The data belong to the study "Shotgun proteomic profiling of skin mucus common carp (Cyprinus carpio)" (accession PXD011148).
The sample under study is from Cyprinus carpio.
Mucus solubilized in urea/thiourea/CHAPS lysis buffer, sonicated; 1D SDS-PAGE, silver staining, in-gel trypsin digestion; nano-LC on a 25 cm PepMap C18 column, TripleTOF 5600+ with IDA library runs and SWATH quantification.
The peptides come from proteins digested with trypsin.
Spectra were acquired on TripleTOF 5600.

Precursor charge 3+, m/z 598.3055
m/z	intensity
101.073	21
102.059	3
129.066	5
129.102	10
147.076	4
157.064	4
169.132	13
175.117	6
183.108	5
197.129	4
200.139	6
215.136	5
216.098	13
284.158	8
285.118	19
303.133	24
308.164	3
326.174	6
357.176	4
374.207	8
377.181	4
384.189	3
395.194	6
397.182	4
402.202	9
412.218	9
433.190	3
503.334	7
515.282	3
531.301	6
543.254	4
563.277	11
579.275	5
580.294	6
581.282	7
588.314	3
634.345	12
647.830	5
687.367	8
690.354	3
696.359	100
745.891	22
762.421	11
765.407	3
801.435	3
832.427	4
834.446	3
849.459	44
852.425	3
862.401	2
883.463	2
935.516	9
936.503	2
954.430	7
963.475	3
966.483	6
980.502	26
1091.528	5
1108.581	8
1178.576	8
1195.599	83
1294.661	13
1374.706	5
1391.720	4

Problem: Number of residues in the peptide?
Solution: 16 residues long.

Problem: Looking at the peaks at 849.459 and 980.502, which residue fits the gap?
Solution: gap=131.043; residue=methionine (M); residue mass=131.040

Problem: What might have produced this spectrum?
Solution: SSQVPVSQMSQMSIKR (very strong, 99%)

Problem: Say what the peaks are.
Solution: {"a2": 147.076, "b2-H2O": 157.064, "internal VP-CO": 169.132, "y1": 175.117, "internal VP": 197.129, "y3-NH3++": 200.139, "internal SQ": 216.098, "b3-H2O": 285.118, "b3": 303.133, "a4": 374.207, "b4-H2O": 384.189, "b4": 402.202, "internal SQVP": 412.218, "y4": 503.334, "b6-NH3": 581.282, "y11++": 647.830, "y12-H2O++": 687.367, "y12++": 696.359, "y13++": 745.891, "y6": 762.421, "y7-NH3": 832.427, "y7": 849.459, "y8-NH3": 963.475, "y8": 980.502, "y9-NH3": 1091.528, "y9": 1108.581, "y10-NH3": 1178.576, "y10": 1195.599, "y11": 1294.661, "y12-NH3": 1374.706, "y12": 1391.720}

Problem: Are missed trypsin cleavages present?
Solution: 1, C-terminal to K15.

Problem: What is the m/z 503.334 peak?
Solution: The ion y4 gives the peak at m/z 503.334; it corresponds to the last 4 residues (SIKR), charge 1+.